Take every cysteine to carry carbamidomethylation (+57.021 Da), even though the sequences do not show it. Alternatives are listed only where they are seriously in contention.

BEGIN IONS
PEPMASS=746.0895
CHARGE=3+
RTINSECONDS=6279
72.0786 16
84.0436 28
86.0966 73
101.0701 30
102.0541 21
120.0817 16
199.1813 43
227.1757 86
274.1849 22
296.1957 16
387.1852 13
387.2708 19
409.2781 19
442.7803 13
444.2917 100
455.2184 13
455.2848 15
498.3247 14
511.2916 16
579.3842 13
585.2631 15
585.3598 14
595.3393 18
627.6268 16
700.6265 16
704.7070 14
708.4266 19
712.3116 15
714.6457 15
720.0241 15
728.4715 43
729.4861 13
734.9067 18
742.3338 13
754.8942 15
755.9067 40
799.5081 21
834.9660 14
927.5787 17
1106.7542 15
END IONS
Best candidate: LLIGESIPLDEEQALK[Carbamyl]GIVR
Match probability: 0.40
Next best: none
Neutral mass: 2235.247 Da
Peak identities:
72.08 → Imm-V
84.04 → Imm-E-H2O
86.10 → Imm-L/I
101.07 → Imm-Q
102.05 → Imm-E
199.18 → a2
227.18 → b2
274.18 → y2
387.19 → int. IGES
387.27 → y3
444.29 → y4
595.34 → b6-H2O
708.43 → b7-H2O
712.31 → int. PLDEEQ
728.47 → y6
755.91 → y13 2+
799.51 → y7
927.58 → y8

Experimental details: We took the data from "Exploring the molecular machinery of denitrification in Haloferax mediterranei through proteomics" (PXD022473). Organism(s): Haloferax mediterranei ATCC 33500. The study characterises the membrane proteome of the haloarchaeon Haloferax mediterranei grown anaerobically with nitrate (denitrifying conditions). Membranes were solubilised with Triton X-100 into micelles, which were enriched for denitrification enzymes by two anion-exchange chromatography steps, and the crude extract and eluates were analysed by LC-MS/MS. Experimental condition: strain: R-4 (ATCC 33500); material: membrane fraction (detergent micelles); genotype: wild type; treatment: anaerobic with 50 mM nitrate (denitrifying); time: 6 days anaerobic incubation; medium: 20% salt water with 0.5% yeast extract; extract: Triton X-100 solubilised membrane proteins; method: reversed-phase peptide LC, positive ESI QTOF, Auto MS/MS. The protease here was trypsin. Ion dissociation was performed by CID.